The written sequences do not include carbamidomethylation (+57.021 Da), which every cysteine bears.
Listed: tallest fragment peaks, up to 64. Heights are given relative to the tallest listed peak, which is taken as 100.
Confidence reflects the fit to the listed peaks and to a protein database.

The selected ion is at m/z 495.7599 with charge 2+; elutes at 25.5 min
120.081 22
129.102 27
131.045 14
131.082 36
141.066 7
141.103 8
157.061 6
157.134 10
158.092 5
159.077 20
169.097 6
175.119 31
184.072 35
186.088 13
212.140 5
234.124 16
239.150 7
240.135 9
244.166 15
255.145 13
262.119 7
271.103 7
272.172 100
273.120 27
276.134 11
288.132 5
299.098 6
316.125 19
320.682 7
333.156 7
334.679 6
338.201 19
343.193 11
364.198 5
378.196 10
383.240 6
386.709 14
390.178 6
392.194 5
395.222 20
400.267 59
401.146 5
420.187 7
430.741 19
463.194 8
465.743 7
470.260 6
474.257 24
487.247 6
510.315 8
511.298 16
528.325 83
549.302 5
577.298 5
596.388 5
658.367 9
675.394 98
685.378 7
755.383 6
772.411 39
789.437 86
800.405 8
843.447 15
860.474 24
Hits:
1. [+43.0058]-SANFQKPR (very high, 99%)
Mods: carbamylation on the N-terminus
Formula: C42H67N15O13
Bonds covered: 7 of 7
Protein: Myosin-7 (MYH7, P12883)
Protein positions: 560-567
Precursor neutral mass: 989.505 Da
Order taken from the database: none
Matched peaks: 272.172 is y2, 675.394 is y5, 789.437 is y6, 528.325 is y4, 400.267 is y3, 772.411 is y6-NH3, 184.072 is b2-H2O, 175.119 is y1, 860.474 is y7, 120.081 is imm(F), 395.222 is y6(2+), 430.741 is y7(2+), 338.201 is y5(2+), 316.125 is b3, 234.124 is internal NF-CO, 511.298 is y4-NH3, 843.447 is y7-NH3, 386.709 is y6-NH3(2+), 131.045 is b1, 186.088 is internal AN, 255.145 is y2-NH3, 276.134 is internal FQ, 658.367 is y5-NH3, 510.315 is y4-H2O, 463.194 is b4, 262.119 is internal NF, 333.156 is internal ANF, 383.240 is y3-NH3, 390.178 is internal NFQ, 487.247 is parent-NH3(2+), 299.098 is b3-NH3, 158.092 is y1-NH3, 288.132 is a3

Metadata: The sample material stems from Homo sapiens. Sample details: clinical group: histologically normal; time: fetal; material: heart; extract: basic reversed-phase peptide fractionation; method: basic reversed-phase fractionation, LTQ Orbitrap Elite; fraction: 03. Proteolysis: trypsin. Peptide fragmentation: HCD.